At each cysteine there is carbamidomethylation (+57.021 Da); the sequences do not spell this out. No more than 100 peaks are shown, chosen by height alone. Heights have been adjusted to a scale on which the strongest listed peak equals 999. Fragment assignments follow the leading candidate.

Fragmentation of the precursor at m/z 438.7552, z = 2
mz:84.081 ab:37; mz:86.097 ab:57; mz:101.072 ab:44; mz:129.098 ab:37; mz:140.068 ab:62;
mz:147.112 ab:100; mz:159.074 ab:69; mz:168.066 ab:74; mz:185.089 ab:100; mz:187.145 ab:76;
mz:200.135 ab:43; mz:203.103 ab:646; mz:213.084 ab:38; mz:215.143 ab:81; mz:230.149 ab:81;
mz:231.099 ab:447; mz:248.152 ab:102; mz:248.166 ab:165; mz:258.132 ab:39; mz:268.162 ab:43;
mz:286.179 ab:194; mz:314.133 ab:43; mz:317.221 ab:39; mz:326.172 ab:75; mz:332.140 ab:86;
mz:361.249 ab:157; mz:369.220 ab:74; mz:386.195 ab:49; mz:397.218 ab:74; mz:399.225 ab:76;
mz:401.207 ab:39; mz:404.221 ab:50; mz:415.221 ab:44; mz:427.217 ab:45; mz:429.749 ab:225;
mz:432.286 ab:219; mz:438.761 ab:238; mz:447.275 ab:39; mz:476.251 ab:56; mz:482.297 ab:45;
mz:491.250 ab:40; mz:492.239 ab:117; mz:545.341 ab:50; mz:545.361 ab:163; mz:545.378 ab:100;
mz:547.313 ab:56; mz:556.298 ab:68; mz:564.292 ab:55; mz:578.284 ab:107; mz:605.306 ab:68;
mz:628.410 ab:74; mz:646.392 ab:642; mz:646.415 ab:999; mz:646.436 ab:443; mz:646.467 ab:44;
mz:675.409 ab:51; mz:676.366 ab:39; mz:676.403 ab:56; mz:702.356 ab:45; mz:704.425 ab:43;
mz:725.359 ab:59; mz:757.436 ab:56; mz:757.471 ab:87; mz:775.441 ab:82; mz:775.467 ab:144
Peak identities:
147.11 y1 +K
248.17 y2 +T
361.25 y3 +L
432.29 y4 +A
545.36 y5 +L
646.42 y6 +T
775.47 y7 +E
231.10 b2 +TE
332.14 b3 +T
230.15 y2-H2O
628.41 y6-H2O
757.44 y7-H2O
213.08 b2-H2O
314.13 b3-H2O
427.22 b4-H2O
203.10 a2
429.75 p-H2O++
286.18 int. TLA
415.22 int. ETLA
84.08 imm. K-NH3
86.10 imm. L/I
Best match: TETLALTK, probability 0.99
Molecular formula: C38H69N9O14; Mass error: -0.6 ppm; Bonds covered: 7 of 7; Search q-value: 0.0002; Protein: Telomere-associated protein RIF1 (RIF1, Q5UIP0); Residues: 331-338; Measured neutral mass: 875.496 Da

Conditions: Sample species: Homo sapiens. Deep proteome profiling of a human induced pluripotent stem cell line by single-shot LC-MS/MS on a two-meter monolithic silica C18 capillary column without prefractionation. there are no experimental groups. Conditions of this sample: strain: 414C2 induced pluripotent stem cell line; material: cells. Digestion was done with trypsin. Spectrometer: TripleTOF 5600.